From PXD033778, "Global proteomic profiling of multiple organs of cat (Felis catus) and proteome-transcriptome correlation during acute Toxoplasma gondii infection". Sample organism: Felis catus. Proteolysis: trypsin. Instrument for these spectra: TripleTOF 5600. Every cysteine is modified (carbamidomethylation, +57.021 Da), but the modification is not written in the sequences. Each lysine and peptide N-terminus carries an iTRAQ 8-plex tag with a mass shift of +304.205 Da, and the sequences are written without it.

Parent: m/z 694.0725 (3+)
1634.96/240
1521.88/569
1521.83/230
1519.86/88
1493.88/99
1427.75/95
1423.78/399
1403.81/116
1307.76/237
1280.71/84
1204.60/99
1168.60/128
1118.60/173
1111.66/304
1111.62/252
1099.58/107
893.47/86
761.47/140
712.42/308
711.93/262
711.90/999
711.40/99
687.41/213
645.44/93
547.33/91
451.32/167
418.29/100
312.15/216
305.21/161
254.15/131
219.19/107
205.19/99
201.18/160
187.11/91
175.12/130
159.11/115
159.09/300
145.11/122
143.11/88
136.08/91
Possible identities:
#1 SKEGTPVDVILASVG (prob. 90%)
Formula: C78[13C]14H158N22[15N]2O29 | Intensity explained: 38% | Protein: Coatomer subunit gamma (COPG2, A0ABI7WRT2) | Protein positions: 873-887 | Protein's organism: Felis catus | Precursor neutral mass: 2079.196 Da | Stretches of unproven order: S1-T5, P6-V7, L11-G15
Assignments:
1111.66 → b5
1307.76 → b7 +PV
711.90 → b8++ +D
1521.88 → b9 +V
1634.96 → b10 +I
547.33 → b5-H2O++
1493.88 → a9
312.15 → PVD internal
305.21 → intact tag